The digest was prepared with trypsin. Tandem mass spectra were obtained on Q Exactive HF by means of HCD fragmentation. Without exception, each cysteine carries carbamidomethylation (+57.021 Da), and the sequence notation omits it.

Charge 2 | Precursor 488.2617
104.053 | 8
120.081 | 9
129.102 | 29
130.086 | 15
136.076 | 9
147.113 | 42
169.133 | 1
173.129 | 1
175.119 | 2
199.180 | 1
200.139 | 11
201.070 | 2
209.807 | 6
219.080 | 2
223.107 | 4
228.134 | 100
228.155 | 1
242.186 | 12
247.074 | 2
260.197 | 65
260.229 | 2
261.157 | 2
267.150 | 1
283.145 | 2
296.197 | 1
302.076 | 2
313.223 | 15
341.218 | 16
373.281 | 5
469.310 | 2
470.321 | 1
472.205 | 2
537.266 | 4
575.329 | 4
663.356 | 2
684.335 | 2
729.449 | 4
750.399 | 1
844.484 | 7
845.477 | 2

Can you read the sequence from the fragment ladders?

Taking the precursor at m/z 488.2617 with its charge of 2+, we get a neutral mass of 974.509 Da.

Take water plus a proton (19.018) as the start and read the y series from the C-terminus:
y1 147.113: +128.095 = K
y2 260.197: +113.084 = L/I
y3 373.281: +113.084 = L/I
y ion 729.449: +356.168 = residues not identified by this step
y ion 844.484: +115.035 = D
Going from the last y ion to the whole peptide (MH+): 131.03 = M

What the steps support is MD[356.168]LLK; they leave the rest open. L is written for L/I.

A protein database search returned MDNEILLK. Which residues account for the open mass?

356.168: NEI, 356.170 by calculation
Total: 974.511 Da calculated, 974.509 Da from the precursor.

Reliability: 99%
Marked peaks: 104.05 M immonium; 129.10 y1-H2O; 130.09 y1-NH3; 147.11 y1; 219.08 a2; 242.19 y2-H2O; 247.07 b2; 260.20 y2; 373.28 y3; 472.21 int DNEI; 729.45 y6; 844.48 y7